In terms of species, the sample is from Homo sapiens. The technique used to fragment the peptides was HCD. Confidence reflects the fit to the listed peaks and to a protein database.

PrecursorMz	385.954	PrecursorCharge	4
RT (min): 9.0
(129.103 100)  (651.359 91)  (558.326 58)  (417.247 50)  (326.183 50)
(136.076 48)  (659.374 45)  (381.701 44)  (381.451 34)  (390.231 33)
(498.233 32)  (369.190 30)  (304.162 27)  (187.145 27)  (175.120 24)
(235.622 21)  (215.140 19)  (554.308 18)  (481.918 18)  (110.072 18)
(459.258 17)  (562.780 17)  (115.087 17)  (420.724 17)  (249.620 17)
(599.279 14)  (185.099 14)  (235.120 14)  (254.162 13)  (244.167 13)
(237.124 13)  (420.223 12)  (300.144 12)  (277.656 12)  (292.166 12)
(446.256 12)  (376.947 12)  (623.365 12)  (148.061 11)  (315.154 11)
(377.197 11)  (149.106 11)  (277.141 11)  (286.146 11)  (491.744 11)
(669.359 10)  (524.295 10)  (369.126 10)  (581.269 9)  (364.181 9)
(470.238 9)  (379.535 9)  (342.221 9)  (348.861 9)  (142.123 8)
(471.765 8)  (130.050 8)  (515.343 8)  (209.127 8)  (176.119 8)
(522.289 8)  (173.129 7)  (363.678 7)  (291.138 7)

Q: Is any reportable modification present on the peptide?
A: No reportable modification.

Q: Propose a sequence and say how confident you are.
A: PRDETYKPHLER, probability 0.99

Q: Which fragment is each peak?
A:
* 110.072 = Imm-H
* 136.076 = Imm-Y
* 175.120 = y1
* 185.099 = b3^2+
* 209.127 = y3^2+
* 235.120 = internal PH
* 249.620 = b4^2+
* 254.162 = b2
* 277.656 = y4^2+
* 291.138 = b5-18^2+
* 292.166 = internal YK
* 300.144 = b5^2+
* 304.162 = y2
* 326.183 = y5^2+
* 369.190 = b3
* 381.451 = precursor-18^4+
* 381.701 = precursor-17^4+
* 390.231 = y6^2+
* 417.247 = y3
* 470.238 = a4
* 471.765 = y7^2+
* 481.918 = y11^3+
* 498.233 = b4
* 522.289 = y8^2+
* 554.308 = y4
* 562.780 = b9^2+
* 581.269 = b5-18
* 599.279 = b5
* 651.359 = y5

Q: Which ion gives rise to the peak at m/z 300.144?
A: m/z 300.144 represents b5^2+, namely the first 5 residues (PRDET), charge 2+.

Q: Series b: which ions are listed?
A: b2, b3, b4, b5 and b9.